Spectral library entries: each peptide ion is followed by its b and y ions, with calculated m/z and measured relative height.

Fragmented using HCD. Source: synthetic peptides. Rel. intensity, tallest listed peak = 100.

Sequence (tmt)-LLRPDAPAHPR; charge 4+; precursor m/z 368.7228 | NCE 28
136.589   3.0 <y2++>; 175.119   22.0 <y1>; 205.119   13.0 <y3++>; 272.172   97.0 <y2>; 289.164   9.0 <y5++>; 306.723   8.0 <b3++>; 324.682   3.0 <y6++>; 343.254   4.0 <b1>
377.212   1.0 <y10+++>; 400.907   4.0 <b9+++>; 409.231   15.0 <y3>; 412.763   67.0 <b5++>; 430.722   5.0 <y8++>; 448.282   43.0 <b6++>; 456.338   2.0 <b2>; 480.268   9.0 <y4>
496.808   14.0 <b7++>; 532.327   100.0 <b8++>; 565.315   4.0 <y10++>; 577.320   6.0 <y5>; 600.856   2.0 <b9++>; 648.358   3.0 <y6>

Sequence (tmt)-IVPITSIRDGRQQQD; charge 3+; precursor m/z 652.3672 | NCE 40
134.045   4.0 <y1>; 262.103   4.0 <y2>; 343.254   42.0 <b1>; 442.323   100.0 <b2>; 539.375   4.0 <b3>; 555.366   3.0 <b8++>; 558.281   2.0 <y9++>; 612.879   9.0 <b9++>
641.390   3.0 <b10++>; 719.441   4.0 <b11++>; 731.343   27.0 <y6>; 753.507   6.0 <b5>; 757.390   22.0 <y13++>; 806.924   18.0 <y14++>; 840.539   5.0 <b6>; 846.370   11.0 <y7>

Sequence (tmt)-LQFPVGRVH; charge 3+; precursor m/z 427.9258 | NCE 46
156.077   43.0 <y1>; 255.145   11.0 <y2>; 343.254   100.0 <b1>; 411.246   5.0 <y3>; 468.268   21.0 <y4>; 471.313   80.0 <b2>; 567.336   17.0 <y5>; 618.381   8.0 <b3>
664.389   12.0 <y6>

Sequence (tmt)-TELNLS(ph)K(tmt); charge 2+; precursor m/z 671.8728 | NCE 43
331.218   44.0 <b1>; 376.276   61.0 <y1>; 442.246   6.0 <y5++>; 460.260   100.0 <b2>; 573.345   37.0 <b3>; 687.387   58.0 <b4>; 800.472   16.0 <b5>

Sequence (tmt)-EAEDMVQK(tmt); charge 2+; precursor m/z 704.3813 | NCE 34
359.213   46.0 <b1>; 376.276   54.0 <y1>; 430.250   8.0 <b2>; 504.334   47.0 <y2>; 559.292   21.0 <b3>; 603.403   13.0 <y3>; 674.319   100.0 <b4>; 734.443   75.0 <y4>
805.360   48.0 <b5>; 849.470   20.0 <y5>; 904.428   44.0 <b6>; 978.513   11.0 <y6>; 1032.487   35.0 <b7>; 1049.550   39.0 <y7>

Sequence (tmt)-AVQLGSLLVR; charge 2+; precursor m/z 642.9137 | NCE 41
175.119   100.0 <y1>; 274.187   11.0 <y2>; 301.207   69.0 <b1>; 379.250   2.0 <y7++>; 387.271   8.0 <y3>; 400.276   35.0 <b2>; 500.355   13.0 <y4>; 528.334   65.0 <b3>
587.388   3.0 <y5>; 641.418   20.0 <b4>; 644.409   21.0 <y6>; 698.440   24.0 <b5>; 757.493   29.0 <y7>; 785.472   72.0 <b6>; 885.552   28.0 <y8>; 898.556   37.0 <b7>
984.620   28.0 <y9>; 1011.640   16.0 <b8>; 1110.708   11.0 <b9>

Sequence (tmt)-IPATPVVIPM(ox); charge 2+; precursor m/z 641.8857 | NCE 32
166.053   20.0 <y1>; 263.106   100.0 <y2>; 343.254   14.0 <b1>; 376.190   5.0 <y3>; 511.344   3.0 <b3>; 612.392   24.0 <b4>; 808.513   24.0 <b6>; 907.581   49.0 <b7>
940.517   1.0 <y9>; 1020.665   41.0 <b8>

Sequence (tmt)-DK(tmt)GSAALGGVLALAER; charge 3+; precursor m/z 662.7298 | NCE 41
175.119   57.0 <y1>; 304.162   5.0 <y2>; 345.197   21.0 <b1>; 351.731   4.0 <b2++>; 375.199   9.0 <y3>; 380.242   5.0 <b3++>; 414.751   5.0 <y8++>; 423.758   32.0 <b4++>
459.276   57.0 <b5++>; 488.283   11.0 <y4>; 494.795   72.0 <b6++>; 551.337   24.0 <b7++>; 559.320   20.0 <y5>; 570.840   1.0 <y12++>; 579.848   27.0 <b8++>; 608.359   100.0 <b9++>
657.893   68.0 <b10++>; 672.404   21.0 <y6>; 702.455   1.0 <b2>; 714.435   24.0 <b11++>; 749.953   11.0 <b12++>; 771.472   4.0 <y7>; 821.496   15.0 <y15++>; 828.494   12.0 <y8>
846.509   3.0 <b4>; 885.515   44.0 <y9>; 906.535   5.0 <b15++>; 917.546   10.0 <b5>; 988.583   6.0 <b6>; 998.599   16.0 <y10>; 1069.636   11.0 <y11>; 1101.667   1.0 <b7>
1140.674   5.0 <y12>; 1158.688   2.0 <b8>; 1215.710   5.0 <b9>; 1227.706   3.0 <y13>; 1284.727   6.0 <y14>; 1314.778   2.0 <b10>

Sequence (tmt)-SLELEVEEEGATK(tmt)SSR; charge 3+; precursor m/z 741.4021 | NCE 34
175.119   39.0 <y1>; 262.151   5.0 <y2>; 317.202   25.0 <b1>; 349.183   7.0 <y3>; 430.286   13.0 <b2>; 439.766   7.0 <y6++>; 468.277   82.0 <y7++>; 532.799   70.0 <y8++>
559.329   50.0 <b3>; 597.320   64.0 <y9++>; 661.841   14.0 <y10++>; 672.413   35.0 <b4>; 706.441   5.0 <y4>; 711.375   51.0 <y11++>; 775.897   11.0 <y12++>; 801.456   100.0 <b5>
807.489   8.0 <y5>; 832.439   27.0 <y13++>; 896.960   7.0 <y14++>; 900.524   36.0 <b6>; 935.547   19.0 <y7>; 937.512   5.0 <b13++>; 953.502   19.0 <y15++>; 1024.544   27.0 <b15++>
1029.567   18.0 <b7>; 1158.609   15.0 <b8>; 1193.632   8.0 <y9>; 1287.652   10.0 <b9>; 1322.675   7.0 <y10>

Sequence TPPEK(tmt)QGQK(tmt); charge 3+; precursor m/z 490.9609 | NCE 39
199.108   9.0 <b2>; 296.160   1.0 <b3>; 376.276   10.0 <y1>; 504.334   4.0 <y2>; 523.840   15.0 <y5++>; 561.356   16.0 <y3>; 588.361   14.0 <y6++>; 636.887   100.0 <y7++>
685.414   3.0 <y8++>; 689.414   6.0 <y4>

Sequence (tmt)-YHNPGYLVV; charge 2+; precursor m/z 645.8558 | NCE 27
217.155   4.0 <y2>; 399.708   22.0 <b5++>; 481.240   86.0 <b6++>; 530.292   5.0 <b2>; 537.782   100.0 <b7++>; 587.316   25.0 <b8++>; 644.335   14.0 <b3>; 647.376   4.0 <y6>
798.410   2.0 <b5>; 961.473   5.0 <b6>; 1074.557   3.0 <b7>

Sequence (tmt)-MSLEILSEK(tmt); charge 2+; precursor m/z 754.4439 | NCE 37
361.211   44.0 <b1>; 376.276   51.0 <y1>; 448.243   43.0 <b2>; 505.318   21.0 <y2>; 561.327   26.0 <b3>; 574.342   3.0 <y8++>; 592.350   60.0 <y3>; 690.369   100.0 <b4>
705.434   50.0 <y4>; 803.453   56.0 <b5>; 818.518   31.0 <y5>; 916.538   33.0 <b6>; 947.561   21.0 <y6>; 1003.570   12.0 <b7>; 1060.645   11.0 <y7>; 1132.612   9.0 <b8>
1147.677   24.0 <y8>

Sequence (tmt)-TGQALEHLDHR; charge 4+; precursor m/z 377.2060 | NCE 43
175.119   47.0 <y1>; 312.178   100.0 <y2>; 331.218   36.0 <b1>; 339.178   6.0 <y5++>; 388.239   43.0 <b2>; 427.205   7.0 <y3>; 516.298   11.0 <b3>; 540.289   11.0 <y4>
587.335   1.0 <b4>; 677.348   4.0 <y5>; 806.390   2.0 <y6>